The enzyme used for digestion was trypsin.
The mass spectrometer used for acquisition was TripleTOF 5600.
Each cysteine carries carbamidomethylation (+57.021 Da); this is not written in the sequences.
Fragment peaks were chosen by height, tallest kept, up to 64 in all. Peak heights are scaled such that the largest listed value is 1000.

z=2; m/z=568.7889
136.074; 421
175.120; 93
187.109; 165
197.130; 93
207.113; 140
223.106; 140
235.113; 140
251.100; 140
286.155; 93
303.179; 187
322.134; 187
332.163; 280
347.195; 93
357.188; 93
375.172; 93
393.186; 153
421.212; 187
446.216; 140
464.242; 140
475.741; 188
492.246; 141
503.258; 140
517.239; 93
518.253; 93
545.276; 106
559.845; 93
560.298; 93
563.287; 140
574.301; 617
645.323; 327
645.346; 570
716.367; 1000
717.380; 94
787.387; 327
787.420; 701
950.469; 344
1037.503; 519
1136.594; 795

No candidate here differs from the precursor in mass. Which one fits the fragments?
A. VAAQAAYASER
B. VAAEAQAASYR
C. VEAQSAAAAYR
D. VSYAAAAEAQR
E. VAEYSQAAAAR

Option D: VSYAAAAEAQR.

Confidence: very high, 99%
Marked peaks: 175.120 (y_1) | 303.179 (y_2) | 503.258 (y_4) | 574.301 (y_5) | 645.323 (y_6) | 716.367 (y_7) | 787.420 (y_8) | 950.469 (y_9) | 475.741 (y_9^2) | 1037.503 (y_10) | 187.109 (b_2) | 421.212 (b_4) | 492.246 (b_5) | 563.287 (b_6) | 286.155 (y_2-NH3) | 357.188 (y_3-NH3) | 332.163 (b_3-H2O) | 545.276 (b_6-H2O) | 136.074 (imm(Y))